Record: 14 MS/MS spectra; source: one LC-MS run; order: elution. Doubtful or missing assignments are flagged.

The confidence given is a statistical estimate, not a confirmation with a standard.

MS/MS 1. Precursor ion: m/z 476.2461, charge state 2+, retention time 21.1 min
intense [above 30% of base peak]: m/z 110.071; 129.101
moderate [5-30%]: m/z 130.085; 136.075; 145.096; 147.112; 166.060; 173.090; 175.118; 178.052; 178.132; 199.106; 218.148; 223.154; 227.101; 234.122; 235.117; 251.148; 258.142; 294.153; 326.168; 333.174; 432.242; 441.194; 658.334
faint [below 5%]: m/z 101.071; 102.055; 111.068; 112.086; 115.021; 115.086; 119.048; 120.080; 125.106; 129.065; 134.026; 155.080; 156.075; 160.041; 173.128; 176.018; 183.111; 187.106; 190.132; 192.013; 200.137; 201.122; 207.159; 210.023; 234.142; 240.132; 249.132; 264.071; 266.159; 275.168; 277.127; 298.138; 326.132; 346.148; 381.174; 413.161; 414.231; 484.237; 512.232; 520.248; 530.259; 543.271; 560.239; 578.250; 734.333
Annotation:
mz,ion
102.055,imm. E
110.071,imm. H
129.101,a1
130.085,y1-NH3
147.112,y1
199.106,int PE-CO
200.137,y2-H2O
201.122,y2-NH3
218.148,y2
227.101,int PE
235.117,int HP
266.159,a2
294.153,b2
326.168,int PEV
333.174,y3
414.231,y4-H2O
432.242,y4
441.194,int PEVD
512.232,int PEVDA
520.248,b4
543.271,y5-H2O
658.334,y6
734.333,b6
Interpretation: (+43.01)-LHPEVDAK (0.90)
Intensity explained: 65%; Source protein: Large ribosomal subunit protein bL9 (rplI, Q9X8U5); Neutral mass: 950.478 Da

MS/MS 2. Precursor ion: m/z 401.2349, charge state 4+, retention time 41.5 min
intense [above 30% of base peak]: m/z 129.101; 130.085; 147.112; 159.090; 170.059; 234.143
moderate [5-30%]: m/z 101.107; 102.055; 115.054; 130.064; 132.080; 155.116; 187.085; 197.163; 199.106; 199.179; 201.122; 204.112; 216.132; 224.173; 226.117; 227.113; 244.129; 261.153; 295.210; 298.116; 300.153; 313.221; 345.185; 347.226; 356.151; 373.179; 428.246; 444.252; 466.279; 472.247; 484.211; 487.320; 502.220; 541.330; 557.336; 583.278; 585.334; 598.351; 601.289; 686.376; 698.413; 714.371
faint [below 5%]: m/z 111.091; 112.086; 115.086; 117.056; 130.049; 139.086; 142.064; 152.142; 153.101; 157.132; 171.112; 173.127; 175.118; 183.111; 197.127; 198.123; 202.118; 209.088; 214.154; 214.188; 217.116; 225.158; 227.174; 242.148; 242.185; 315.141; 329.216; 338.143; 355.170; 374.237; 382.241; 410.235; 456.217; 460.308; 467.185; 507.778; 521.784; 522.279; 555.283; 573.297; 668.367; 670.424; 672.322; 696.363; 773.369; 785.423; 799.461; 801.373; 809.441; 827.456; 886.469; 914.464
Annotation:
mz,ion
101.107,a1
102.055,imm. E
112.086,imm. R-NH3
129.101,y1-H2O
130.085,y1-NH3
147.112,y1
214.188,a2
216.132,y2-H2O
217.116,y2-NH3
224.173,b2-H2O
225.158,b2-NH3
234.143,y2
242.185,b2
295.210,b3-H2O
300.153,int LAD
313.221,b3
329.216,y3-H2O
347.226,y3
355.170,int ESR-H2O
373.179,int ESR
410.235,b4-H2O
428.246,b4
460.308,y4
466.279,y8^2
472.247,int SREV
502.220,int ESRE
541.330,b5
Interpretation: KLADLESREVLLSK isolated at M+1 (0.99)
Intensity explained: 42%; Source protein: Large ribosomal subunit protein uL10 (rplJ, P41103); Neutral mass: 1600.910 Da (M+1 peak)

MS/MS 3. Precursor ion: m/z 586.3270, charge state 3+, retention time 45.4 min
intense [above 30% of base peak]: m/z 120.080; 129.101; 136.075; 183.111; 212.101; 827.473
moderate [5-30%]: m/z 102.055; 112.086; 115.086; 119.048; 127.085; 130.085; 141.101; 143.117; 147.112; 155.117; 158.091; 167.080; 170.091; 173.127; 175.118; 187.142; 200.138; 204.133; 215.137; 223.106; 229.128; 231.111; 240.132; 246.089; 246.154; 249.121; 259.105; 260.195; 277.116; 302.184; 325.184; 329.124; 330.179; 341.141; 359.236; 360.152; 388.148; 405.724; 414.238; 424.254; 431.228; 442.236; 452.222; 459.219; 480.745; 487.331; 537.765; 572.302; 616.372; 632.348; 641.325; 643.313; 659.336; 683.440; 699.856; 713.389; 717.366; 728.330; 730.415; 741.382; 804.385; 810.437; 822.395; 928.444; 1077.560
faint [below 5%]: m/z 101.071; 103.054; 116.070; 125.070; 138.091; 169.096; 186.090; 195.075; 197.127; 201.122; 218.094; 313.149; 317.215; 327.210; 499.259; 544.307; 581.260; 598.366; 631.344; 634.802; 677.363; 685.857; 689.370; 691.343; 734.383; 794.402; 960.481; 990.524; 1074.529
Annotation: -
Interpretation: not identified
Neutral mass: 1755.959 Da

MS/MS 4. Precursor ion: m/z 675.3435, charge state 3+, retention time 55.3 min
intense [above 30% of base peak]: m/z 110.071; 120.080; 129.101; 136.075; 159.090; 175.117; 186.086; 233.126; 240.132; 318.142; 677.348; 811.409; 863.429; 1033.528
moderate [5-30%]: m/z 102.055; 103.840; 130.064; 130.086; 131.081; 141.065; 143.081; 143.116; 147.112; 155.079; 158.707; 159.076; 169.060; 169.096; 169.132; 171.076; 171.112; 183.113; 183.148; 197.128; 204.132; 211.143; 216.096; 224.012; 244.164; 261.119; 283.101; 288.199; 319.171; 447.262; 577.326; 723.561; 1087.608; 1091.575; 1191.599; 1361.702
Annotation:
mz,ion
102.055,imm. E
136.075,imm. Y
159.090,imm. W
169.060,b2-NH3
175.117,y1
186.086,b2
216.096,int SAG
283.101,b3-NH3
318.142,int PYG
319.171,y3
447.262,y4
677.348,y6
811.409,y15^2
863.429,y7
1033.528,y9
1191.599,y11
1361.702,y13
Interpretation: ANNTPYGLSAGIWTEKGSR isolated at M+2 (0.90)
Intensity explained: 46%; Source protein: Aldehyde dehydrogenase (SCO4913, Q9AD84); Neutral mass: 2023.009 Da (M+2 peak)

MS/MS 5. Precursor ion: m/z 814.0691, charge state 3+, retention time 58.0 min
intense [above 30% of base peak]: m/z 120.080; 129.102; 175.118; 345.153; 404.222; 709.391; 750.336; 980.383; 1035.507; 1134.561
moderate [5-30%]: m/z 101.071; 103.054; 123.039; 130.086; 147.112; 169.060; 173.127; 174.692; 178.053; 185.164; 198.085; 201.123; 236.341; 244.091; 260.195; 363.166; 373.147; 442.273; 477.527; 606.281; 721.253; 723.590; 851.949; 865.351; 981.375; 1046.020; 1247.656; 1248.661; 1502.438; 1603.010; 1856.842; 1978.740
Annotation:
mz,ion
173.127,a2
175.118,y1
201.123,b2
404.222,y4
606.281,y6
750.336,y8
865.351,y9
980.383,y10
1035.507,b10
1134.561,b11
1247.656,b12
1248.661,b12 iso1
Interpretation: SLVASDHPVEVIVIDDGSSDGTAR isolated at M+1 (0.90)
Intensity explained: 35%; Source protein: Bi-functional transferase/deacetylase (SCO2962, Q9L1T3); Neutral mass: 2439.185 Da (M+1 peak)

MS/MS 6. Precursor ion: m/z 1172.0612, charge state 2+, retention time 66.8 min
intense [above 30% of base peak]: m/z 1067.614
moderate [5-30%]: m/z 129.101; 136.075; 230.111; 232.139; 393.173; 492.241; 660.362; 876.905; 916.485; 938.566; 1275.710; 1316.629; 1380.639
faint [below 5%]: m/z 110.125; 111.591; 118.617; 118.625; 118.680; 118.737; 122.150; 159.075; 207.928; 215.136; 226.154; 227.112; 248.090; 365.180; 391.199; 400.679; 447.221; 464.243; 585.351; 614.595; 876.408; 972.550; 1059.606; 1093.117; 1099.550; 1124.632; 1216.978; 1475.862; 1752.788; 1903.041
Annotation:
mz,ion
136.075,imm. Y
159.075,b2
230.111,b3
365.180,a4
393.173,b4
464.243,a5
492.241,b5
876.408,y15^2
876.905,y15^2 iso1
Interpretation: TGAYVVPC(+57.02)DFSQGMLQVGKER isolated at M+1 (0.60); something else (0.40)
Neutral mass: 2342.108 Da (M+1 peak)

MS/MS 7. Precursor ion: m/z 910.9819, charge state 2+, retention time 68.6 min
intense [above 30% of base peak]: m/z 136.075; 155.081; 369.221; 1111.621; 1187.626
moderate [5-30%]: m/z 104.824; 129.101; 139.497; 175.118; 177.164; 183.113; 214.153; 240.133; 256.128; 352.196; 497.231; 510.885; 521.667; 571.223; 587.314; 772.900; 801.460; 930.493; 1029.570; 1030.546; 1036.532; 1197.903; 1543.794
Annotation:
mz,ion
136.075,imm. Y
155.081,int PG
175.118,y1
256.128,int PGT
352.196,y3-NH3
369.221,y3
587.314,y5
801.460,y7
930.493,y8
1029.570,y9
1187.626,y11
1543.794,y15
Interpretation: LYPGTTGTVELTFAPPR isolated at M+1 (0.90)
Intensity explained: 58%; Neutral mass: 1819.949 Da (M+1 peak)

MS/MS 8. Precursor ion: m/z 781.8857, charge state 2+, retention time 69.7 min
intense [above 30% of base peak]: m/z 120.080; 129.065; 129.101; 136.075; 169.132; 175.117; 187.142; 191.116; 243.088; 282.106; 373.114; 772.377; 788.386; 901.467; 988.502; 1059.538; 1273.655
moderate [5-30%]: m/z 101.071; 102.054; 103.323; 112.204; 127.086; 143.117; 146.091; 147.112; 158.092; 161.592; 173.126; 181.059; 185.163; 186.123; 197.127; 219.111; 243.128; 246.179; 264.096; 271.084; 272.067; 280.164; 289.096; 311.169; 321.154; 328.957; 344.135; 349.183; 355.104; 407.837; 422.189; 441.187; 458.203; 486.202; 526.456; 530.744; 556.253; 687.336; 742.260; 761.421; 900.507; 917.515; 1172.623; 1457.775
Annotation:
mz,ion
101.071,a1
120.080,imm. F
136.075,imm. Y
158.092,y1-NH3
175.117,y1
271.084,b2-H2O
272.067,b2-NH3
289.096,b2
321.154,y2-NH3
373.114,b3-NH3
486.202,b4-NH3
556.253,b5-H2O
687.336,y5
772.377,prec-H2O^2
788.386,y6
901.467,y7
988.502,y8
1059.538,y9
1172.623,y10
1273.655,y11
Interpretation: QC(+57.02)TLASLTTFTYR isolated at M+1 (0.99)
Intensity explained: 51%; Source protein: Phosphoglycerate mutase (SCO4470, Q9F2R9); Neutral mass: 1561.757 Da (M+1 peak)

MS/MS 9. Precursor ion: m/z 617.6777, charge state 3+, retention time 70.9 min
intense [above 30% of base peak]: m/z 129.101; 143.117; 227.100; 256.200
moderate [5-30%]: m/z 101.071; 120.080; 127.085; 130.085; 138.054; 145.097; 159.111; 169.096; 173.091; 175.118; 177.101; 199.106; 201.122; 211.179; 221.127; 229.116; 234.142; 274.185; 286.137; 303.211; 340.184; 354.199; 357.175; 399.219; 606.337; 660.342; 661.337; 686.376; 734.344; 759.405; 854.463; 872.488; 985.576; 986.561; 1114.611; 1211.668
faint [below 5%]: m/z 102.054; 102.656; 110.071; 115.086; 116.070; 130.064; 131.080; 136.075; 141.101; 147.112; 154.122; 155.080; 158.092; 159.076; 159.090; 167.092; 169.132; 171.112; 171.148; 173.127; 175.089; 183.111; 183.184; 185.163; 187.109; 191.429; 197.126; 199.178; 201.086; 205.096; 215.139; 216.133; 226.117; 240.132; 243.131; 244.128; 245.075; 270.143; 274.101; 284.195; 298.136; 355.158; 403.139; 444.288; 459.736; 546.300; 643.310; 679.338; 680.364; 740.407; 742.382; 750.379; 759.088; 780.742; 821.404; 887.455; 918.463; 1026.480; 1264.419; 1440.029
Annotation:
mz,ion
102.054,imm. E
143.117,a1
158.092,y1-NH3
171.112,b1
175.118,y1
226.117,int GAP
256.200,a2
284.195,b2
286.137,int DLG
298.136,int APE
303.211,y2
340.184,int PEI
355.158,int GAPE
357.175,int DLGA
399.219,b3
546.300,y4
606.337,y10^2
643.310,y5-NH3
660.342,y5
742.382,y6-NH3
759.405,y6
872.488,y7
985.576,y8
1114.611,y9
1211.668,y10
Interpretation: (+57.02)-LLDLGAPEIIVNNEKR (0.90)
Intensity explained: 46%; Source protein: DNA-directed RNA polymerase subunit beta' (rpoC, Q8CJT1); Neutral mass: 1850.011 Da

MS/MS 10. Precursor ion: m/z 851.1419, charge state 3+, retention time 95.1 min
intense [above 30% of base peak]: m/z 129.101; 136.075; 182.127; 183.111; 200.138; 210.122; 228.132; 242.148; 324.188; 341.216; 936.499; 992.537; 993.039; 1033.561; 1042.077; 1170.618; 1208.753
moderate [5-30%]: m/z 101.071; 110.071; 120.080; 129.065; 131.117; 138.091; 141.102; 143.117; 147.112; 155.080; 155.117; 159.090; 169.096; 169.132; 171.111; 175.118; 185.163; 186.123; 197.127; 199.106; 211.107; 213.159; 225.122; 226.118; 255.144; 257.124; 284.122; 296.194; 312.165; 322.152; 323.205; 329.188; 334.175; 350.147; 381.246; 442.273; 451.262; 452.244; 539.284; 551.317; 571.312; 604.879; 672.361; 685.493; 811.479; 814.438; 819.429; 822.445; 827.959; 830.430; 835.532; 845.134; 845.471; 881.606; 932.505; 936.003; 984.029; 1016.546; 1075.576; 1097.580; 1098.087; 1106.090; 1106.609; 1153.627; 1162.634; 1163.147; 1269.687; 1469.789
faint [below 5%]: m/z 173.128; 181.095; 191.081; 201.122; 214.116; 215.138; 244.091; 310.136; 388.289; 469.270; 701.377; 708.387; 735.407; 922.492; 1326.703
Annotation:
mz,ion
101.071,a1
110.071,imm. H
120.080,imm. F
143.117,int IG-CO
155.080,int GP
171.111,int IG
173.128,int SI-CO
175.118,y1
183.111,int SI-H2O
185.163,int VL-CO
197.127,int IT-H2O
200.138,a2
201.122,int SI
210.122,b2-H2O
211.107,b2-NH3
213.159,int VL
215.138,int IT
228.132,b2
242.148,int LQ
255.144,y2-NH3
312.165,y3-NH3
323.205,b3-H2O
324.188,b3-NH3
329.188,y3
341.216,b3
442.273,y4
451.262,b4-H2O
452.244,b4-NH3
469.270,b4
551.317,b5-NH3
571.312,y5
672.361,y6
735.407,y13^2
819.429,y7
827.959,y14^2
845.134,prec-H2O^3
845.471,prec-NH3^3
932.505,y8
936.003,y16^2
936.499,y16^2 iso1
984.029,y17-NH3^2
992.537,y17^2
993.039,y17^2 iso1
1016.546,y9-NH3
1033.561,y9
1042.077,y18^2
1097.580,y19-NH3^2
1098.087,y19-NH3^2 iso1
1106.090,y19^2
1153.627,y20-H2O^2
1162.634,y20^2
1170.618,y10
1269.687,y11
1469.789,y13
Interpretation: QVLQVITDK(+57.02)SIVHTLFTEIGPR (0.90)
Intensity explained: 67%; Source protein: Large ribosomal subunit protein bL17 (rplQ, O86775); Neutral mass: 2550.404 Da

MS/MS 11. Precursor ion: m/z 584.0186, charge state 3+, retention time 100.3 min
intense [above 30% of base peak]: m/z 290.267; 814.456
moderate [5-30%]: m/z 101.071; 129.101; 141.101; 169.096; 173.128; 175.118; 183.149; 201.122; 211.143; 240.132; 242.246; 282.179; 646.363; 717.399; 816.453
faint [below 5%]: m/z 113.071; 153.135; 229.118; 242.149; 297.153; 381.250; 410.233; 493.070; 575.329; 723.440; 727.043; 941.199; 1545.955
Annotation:
mz,ion
101.071,imm. Q
173.128,a2
175.118,y1
201.122,b2
240.132,int PAA
242.149,int AGI
282.179,int PIA
297.153,int PAAG
575.329,y5
646.363,y6
717.399,y7
723.440,b7
814.456,y8
Interpretation: SLQLPIAVLPAAGIMVR isolated at M+1 (0.90)
Intensity explained: 39%; Source protein: PTS system N-acetylglucosamine-specific EIIC component (nagE2, Q9S2H4); Neutral mass: 1749.034 Da (M+1 peak)

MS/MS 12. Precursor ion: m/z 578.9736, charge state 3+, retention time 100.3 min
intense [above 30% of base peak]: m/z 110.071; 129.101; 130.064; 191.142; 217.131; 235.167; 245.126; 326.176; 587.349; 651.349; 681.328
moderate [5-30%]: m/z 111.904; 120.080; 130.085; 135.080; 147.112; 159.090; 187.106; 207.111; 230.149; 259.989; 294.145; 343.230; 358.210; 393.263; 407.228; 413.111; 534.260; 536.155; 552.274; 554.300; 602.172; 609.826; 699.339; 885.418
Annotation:
mz,ion
110.071,imm. H
120.080,imm. F
129.101,y1-H2O
130.085,y1-NH3
147.112,y1
159.090,imm. W
187.106,a2
217.131,int PF-CO
230.149,y2-CH4SO
245.126,int PF
294.145,y2
326.176,y5^2
343.230,y3-CH4SO
358.210,int PFL
407.228,y3
534.260,b5-H2O
552.274,b5
554.300,y4
587.349,y5-CH4SO
651.349,y5
681.328,b6-H2O
699.339,b6
885.418,b7
Interpretation: DVIHSFWVVPFLM(+15.99)K isolated at M+1 (0.99)
Intensity explained: 75%; Source protein: Probable cytochrome c oxidase subunit 2 (ctaC, Q9X814); Neutral mass: 1733.899 Da (M+1 peak)

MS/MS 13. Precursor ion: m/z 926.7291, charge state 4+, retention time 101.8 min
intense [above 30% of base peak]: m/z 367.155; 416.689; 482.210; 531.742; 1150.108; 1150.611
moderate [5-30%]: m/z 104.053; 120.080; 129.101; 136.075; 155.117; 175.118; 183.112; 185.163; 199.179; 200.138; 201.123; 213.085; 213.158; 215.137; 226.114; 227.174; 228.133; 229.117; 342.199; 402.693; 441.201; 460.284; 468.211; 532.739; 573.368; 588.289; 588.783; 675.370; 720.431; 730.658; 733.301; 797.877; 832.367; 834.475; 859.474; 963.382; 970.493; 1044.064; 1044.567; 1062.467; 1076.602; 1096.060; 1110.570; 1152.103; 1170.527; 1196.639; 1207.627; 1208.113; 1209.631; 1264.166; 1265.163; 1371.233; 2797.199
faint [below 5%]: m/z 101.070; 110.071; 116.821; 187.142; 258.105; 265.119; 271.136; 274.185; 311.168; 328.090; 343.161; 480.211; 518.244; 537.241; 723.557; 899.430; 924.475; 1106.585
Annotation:
mz,ion
104.053,imm. M
110.071,imm. H
120.080,imm. F
136.075,imm. Y
175.118,y1
183.112,int LS-H2O
185.163,int VI-CO
199.179,int IL-CO
201.123,int LS
213.085,int DP
213.158,int VI
227.174,int IL
229.117,int EV
274.185,y2
342.199,int ILD
367.155,b5^2
416.689,b6^2
441.201,b3
460.284,y4
482.210,b7^2
531.742,b8^2
573.368,y5
588.289,b9^2
720.431,y6
733.301,b5
832.367,b6
834.475,y7
1044.064,y18^2
1044.567,y18^2 iso1
1062.467,b8
1076.602,y9
1150.108,y20^2
1150.611,y20^2 iso1
1207.627,y21^2
1264.166,y22^2
Interpretation: M(+15.99)RHYEVMVILDPDLEERSVSPLIENFLSVVR isolated at M+2 (0.99)
Intensity explained: 70%; Source protein: Small ribosomal subunit protein bS6 (rpsF, Q9X8U2); Neutral mass: 3702.887 Da (M+2 peak)

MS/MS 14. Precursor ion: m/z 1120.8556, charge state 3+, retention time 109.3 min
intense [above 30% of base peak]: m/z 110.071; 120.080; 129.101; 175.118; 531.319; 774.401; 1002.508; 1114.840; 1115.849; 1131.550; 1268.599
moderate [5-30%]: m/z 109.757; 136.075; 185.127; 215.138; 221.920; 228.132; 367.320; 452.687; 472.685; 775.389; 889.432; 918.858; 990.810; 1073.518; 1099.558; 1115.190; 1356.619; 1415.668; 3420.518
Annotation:
mz,ion
110.071,imm. H
120.080,imm. F
136.075,imm. Y
175.118,y1
215.138,int LT
228.132,int QV
531.319,y4
774.401,y6
889.432,y7
1002.508,y8
1114.840,prec-NH3^3
1131.550,y9
1268.599,y10
1356.619,b12
1415.668,y11
Interpretation: QFDGRGNYTFGLTEQVMFHEIDQDKIDR isolated at M+1 (0.85); something else (0.15)
Intensity explained: 69%; Source protein: Large ribosomal subunit protein uL5 (rplE, Q9L0C8); Neutral mass: 3359.545 Da (M+1 peak)

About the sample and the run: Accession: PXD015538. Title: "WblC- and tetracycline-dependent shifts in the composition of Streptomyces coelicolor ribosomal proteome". The analysed material came from Streptomyces coelicolor A3(2). Sample conditions: strain: A3(2); material: 70S ribosome fraction; genotype: wild type; treatment: untreated. Proteins were proteolysed with trypsin. Acquisition details: instrument Q Exactive, fragmentation HCD.